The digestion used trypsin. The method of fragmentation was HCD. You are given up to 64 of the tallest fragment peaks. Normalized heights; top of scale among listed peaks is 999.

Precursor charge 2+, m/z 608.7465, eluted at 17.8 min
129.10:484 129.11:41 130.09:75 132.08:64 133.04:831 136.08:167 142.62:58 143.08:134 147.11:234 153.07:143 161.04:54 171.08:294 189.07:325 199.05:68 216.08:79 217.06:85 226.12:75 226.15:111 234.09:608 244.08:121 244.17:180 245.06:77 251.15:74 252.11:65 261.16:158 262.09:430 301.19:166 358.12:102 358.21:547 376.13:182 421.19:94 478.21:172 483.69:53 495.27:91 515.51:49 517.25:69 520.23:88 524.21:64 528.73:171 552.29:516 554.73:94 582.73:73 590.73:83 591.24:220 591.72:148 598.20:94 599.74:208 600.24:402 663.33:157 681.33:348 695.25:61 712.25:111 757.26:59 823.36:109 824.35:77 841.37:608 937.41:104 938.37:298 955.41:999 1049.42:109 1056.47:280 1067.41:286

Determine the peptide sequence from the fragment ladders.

Precursor neutral mass is 1215.478 Da (m/z 608.7465, charge state 2+).

y series, read from the C-terminus, starting from water plus a proton (19.018):
y1 147.11: +128.09 = K
y2 244.17: +97.06 = P
y3 301.19: +57.02 = G
y4 358.21: +57.02 = G
y5 495.27: +137.06 = H
y6 552.29: +57.02 = G
y7 681.33: +129.04 = E
y8 841.37: +160.04 = C(+57.02)
y9 955.41: +114.04 = N
The whole peptide (MH+) lies 261.08 above the last y ion, matching a gap consistent with C(+57.02) + T, or M(+15.99) + N

We read the b series from the N-terminus, starting from a proton (1.007):
b2 262.09: +261.08 = a gap consistent with C(+57.02) + T, or M(+15.99) + N
b3 376.13: +114.04 = N

Reading, N- to C-terminus: [261.08 Da]NC[+57.0215]EGHGGPK (unresolved stretches are given as masses).

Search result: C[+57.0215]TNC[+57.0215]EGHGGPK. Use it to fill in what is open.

Gap 261.08 -> C[+57.0215]T (261.078)
Whole peptide: calculated 1215.476 Da, measured 1215.478.

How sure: 99%
Labelled peaks: 129.10 = y1-H2O, 130.09 = y1-NH3, 133.04 = a1, 147.11 = y1, 226.15 = y2-H2O, 234.09 = a2, 244.08 = b2-H2O, 244.17 = y2, 252.11 = internal GHG, 262.09 = b2, 301.19 = y3, 358.12 = b3-H2O, 358.21 = y4, 376.13 = b3, 421.19 = y8 2+, 478.21 = y9 2+, 495.27 = y5, 520.23 = y10-NH3 2+, 528.73 = y10 2+, 552.29 = y6, 599.74 = parent-H2O 2+, 600.24 = parent-NH3 2+, 663.33 = y7-H2O, 681.33 = y7, 823.36 = y8-H2O, 824.35 = y8-NH3, 841.37 = y8, 937.41 = y9-H2O, 938.37 = y9-NH3, 955.41 = y9